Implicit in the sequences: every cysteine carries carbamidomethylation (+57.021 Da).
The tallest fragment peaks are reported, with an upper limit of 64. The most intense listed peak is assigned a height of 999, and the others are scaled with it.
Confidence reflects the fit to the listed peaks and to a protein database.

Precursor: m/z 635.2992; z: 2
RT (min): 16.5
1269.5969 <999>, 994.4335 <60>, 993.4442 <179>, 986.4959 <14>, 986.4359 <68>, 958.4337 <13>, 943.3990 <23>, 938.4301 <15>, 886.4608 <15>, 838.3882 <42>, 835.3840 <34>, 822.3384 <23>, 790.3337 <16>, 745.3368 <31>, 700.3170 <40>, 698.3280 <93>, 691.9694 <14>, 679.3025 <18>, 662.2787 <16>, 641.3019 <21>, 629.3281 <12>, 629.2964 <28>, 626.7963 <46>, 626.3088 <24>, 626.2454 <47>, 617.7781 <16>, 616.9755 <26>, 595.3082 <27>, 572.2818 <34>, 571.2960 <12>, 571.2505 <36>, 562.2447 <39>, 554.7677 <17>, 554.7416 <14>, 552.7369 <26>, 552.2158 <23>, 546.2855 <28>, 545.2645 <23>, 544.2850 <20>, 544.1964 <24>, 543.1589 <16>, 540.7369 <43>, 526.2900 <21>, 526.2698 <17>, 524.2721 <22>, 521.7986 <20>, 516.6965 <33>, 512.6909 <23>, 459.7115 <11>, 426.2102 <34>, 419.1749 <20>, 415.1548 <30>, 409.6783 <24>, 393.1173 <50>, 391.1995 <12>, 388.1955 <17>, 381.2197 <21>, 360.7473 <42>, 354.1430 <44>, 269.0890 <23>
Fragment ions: 409.6783: y8-NH3++; 459.7115: y9-H2O++; 526.2698: y5; 544.2850: a5; 545.2645: y11-NH3++; 562.2447: b11++; 572.2818: b5; 626.3088: p-H2O++; 626.7963: p-NH3++; 629.2964: b6; 641.3019: y6; 698.3280: y7; 835.3840: y8; 958.4337: a10; 986.4359: b10; 993.4442: y10; 1269.5969: p
Top hit: YLGTHGDNGAHK
How sure: 99%
Precursor mass error: -4.7 ppm | Explained intensity: 60% | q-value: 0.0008 | From protein: NADH-quinone oxidoreductase (nuoG, A0A0H3C8S6) | Position in protein: 535-546 | Organism: Caulobacter vibrioides | Peptide ends: one end was not made by the enzyme | Residues whose order the peaks leave open: Y1-L2, G3-T4, N8-A10

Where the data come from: Sample from Caulobacter vibrioides NA1000. Sample details: strain: NA1000; medium: PYE. Proteins were cut into peptides with trypsin. For these measurements the instrument was timsTOF Pro.